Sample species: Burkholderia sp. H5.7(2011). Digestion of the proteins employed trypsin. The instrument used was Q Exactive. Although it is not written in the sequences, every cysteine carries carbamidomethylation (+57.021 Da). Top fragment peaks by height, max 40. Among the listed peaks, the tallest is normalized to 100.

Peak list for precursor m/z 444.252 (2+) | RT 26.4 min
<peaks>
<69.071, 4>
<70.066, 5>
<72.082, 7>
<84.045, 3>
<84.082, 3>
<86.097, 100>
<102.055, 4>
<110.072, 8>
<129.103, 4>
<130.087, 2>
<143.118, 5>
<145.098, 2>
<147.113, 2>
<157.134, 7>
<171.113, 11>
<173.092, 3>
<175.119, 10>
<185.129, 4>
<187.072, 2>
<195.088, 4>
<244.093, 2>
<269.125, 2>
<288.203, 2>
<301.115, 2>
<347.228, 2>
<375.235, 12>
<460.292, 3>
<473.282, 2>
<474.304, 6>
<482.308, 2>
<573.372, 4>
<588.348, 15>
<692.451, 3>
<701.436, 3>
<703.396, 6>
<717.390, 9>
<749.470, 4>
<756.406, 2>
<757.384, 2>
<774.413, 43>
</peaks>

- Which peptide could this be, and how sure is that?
  IGENVSIR
Conf.: very strong
Competing matches: none in contention

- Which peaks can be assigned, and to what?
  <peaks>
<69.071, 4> ?
<70.066, 5> ?
<72.082, 7> V immonium
<84.045, 3> E-H2O immonium
<84.082, 3> ?
<86.097, 100> L/I immonium
<102.055, 4> E immonium
<110.072, 8> ?
<129.103, 4> ?
<130.087, 2> ?
<143.118, 5> a2
<145.098, 2> ?
<147.113, 2> ?
<157.134, 7> ?
<171.113, 11> b2
<173.092, 3> ?
<175.119, 10> y1
<185.129, 4> ?
<187.072, 2> internal GE
<195.088, 4> ?
<244.093, 2> internal EN
<269.125, 2> ?
<288.203, 2> y2
<301.115, 2> internal GEN
<347.228, 2> ?
<375.235, 12> y3
<460.292, 3> ?
<473.282, 2> ?
<474.304, 6> y4
<482.308, 2> ?
<573.372, 4> ?
<588.348, 15> y5
<692.451, 3> ?
<701.436, 3> ?
<703.396, 6> ?
<717.390, 9> y6
<749.470, 4> ?
<756.406, 2> y7-H2O
<757.384, 2> y7-NH3
<774.413, 43> y7
</peaks>

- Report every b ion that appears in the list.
  b2.

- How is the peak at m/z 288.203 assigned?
  m/z: 288.203 | Ion: y2 | Description: the last 2 residues (IR), charge 1+